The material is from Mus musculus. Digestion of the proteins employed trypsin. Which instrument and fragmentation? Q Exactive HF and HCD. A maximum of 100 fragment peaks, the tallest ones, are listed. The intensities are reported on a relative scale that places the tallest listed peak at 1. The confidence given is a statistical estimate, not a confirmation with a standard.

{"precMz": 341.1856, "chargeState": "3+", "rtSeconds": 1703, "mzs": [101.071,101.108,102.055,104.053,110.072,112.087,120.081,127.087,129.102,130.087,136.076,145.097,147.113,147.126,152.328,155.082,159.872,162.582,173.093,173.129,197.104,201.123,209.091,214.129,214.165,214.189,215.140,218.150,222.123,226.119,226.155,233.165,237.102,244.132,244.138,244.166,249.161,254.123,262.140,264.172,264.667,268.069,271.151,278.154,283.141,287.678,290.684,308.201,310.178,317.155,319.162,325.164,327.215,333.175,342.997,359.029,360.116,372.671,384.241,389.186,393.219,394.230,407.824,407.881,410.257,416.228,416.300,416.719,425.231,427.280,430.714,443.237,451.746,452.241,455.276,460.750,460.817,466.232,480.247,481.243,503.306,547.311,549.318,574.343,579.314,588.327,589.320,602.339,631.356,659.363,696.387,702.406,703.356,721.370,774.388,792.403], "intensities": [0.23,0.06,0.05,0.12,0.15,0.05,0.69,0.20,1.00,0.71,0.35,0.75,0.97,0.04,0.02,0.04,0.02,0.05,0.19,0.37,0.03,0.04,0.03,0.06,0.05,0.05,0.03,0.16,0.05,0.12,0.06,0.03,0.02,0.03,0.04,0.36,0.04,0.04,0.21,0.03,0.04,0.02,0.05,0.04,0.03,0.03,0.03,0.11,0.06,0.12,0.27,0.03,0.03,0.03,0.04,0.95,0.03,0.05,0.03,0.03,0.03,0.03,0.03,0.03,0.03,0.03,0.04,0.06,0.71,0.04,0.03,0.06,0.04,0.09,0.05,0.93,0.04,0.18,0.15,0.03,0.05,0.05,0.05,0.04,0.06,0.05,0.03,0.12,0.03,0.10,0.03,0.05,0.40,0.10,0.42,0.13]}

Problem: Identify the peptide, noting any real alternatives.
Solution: TANRLFGDK
Confidence in the match: 99%

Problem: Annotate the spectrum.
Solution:
- 147.113: y1
- 262.140: y2
- 319.162: y3
- 466.232: y4
- 579.314: y5
- 425.231: y7^2
- 460.750: y8^2
- 173.093: b2
- 443.237: b4
- 222.123: b4^2
- 129.102: y1-H2O
- 130.087: y1-NH3
- 244.132: y2-H2O
- 416.228: y7-H2O^2
- 416.719: y7-NH3^2
- 451.746: y8-H2O^2
- 452.241: y8-NH3^2
- 155.082: b2-H2O
- 145.097: a2
- 271.151: int. NR
- 455.276: int. ANRL
- 101.108: imm(K)
- 112.087: imm(R-NH3)
- 120.081: imm(F)

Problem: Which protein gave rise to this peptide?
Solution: Serpin B6 (Serpinb6, Q60854), residues 92 to 100; it is shared, with other genes numbering 1.

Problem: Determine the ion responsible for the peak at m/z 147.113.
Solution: The signal at m/z 147.113 is annotated y1: the last residue (K), charge 1+.

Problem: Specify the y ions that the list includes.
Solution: y1, y2, y3, y4, y5, y7 and y8.